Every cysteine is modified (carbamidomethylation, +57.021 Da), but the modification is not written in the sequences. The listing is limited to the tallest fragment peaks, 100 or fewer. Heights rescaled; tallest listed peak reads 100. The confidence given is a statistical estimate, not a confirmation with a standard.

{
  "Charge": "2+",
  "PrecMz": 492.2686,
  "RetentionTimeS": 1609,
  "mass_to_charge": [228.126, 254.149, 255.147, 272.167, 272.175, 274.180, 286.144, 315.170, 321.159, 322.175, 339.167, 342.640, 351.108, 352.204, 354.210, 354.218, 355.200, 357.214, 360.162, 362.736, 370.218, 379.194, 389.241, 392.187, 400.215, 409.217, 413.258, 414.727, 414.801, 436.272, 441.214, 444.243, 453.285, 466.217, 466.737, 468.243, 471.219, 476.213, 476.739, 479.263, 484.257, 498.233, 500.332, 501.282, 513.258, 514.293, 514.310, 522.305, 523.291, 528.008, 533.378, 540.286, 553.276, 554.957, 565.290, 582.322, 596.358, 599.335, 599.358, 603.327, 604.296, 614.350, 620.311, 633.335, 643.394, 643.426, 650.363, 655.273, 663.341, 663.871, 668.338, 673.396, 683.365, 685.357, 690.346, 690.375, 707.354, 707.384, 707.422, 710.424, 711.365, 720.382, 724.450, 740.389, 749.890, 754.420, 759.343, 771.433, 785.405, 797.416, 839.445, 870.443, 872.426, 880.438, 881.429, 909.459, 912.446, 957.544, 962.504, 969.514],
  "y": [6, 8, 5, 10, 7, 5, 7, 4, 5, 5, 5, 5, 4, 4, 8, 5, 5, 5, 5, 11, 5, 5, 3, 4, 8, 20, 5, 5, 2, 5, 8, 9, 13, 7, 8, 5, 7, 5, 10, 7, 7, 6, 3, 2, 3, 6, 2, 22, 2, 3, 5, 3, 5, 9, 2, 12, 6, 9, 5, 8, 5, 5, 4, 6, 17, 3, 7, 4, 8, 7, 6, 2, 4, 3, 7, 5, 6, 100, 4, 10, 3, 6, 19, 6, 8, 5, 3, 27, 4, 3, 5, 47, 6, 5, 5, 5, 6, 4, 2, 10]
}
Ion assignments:
392.187 → y(3)-NH3
409.217 → y(3)
522.305 → y(4)
633.335 → y(5)-NH3
650.363 → y(5)
707.384 → y(6)
720.382 → b(6)-H2O
870.443 → y(7)
Interpretation: LYGQLYAR
How sure: 99%
Not ruled out: none
Elemental formula: C46H70N12O12 | Precursor mass error: -1.0 ppm | Backbone bonds with an ion: 5 of 7 | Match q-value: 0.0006 | From protein: Leucyl/phenylalanyl-tRNA--protein transferase (aat, B8GWN5) | Taxon: Caulobacter vibrioides

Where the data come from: The biological material was derived from Caulobacter vibrioides NA1000. Recorded for this sample: strain: NA1000; material: whole cells. Protease used: trypsin. The instrument was timsTOF Pro.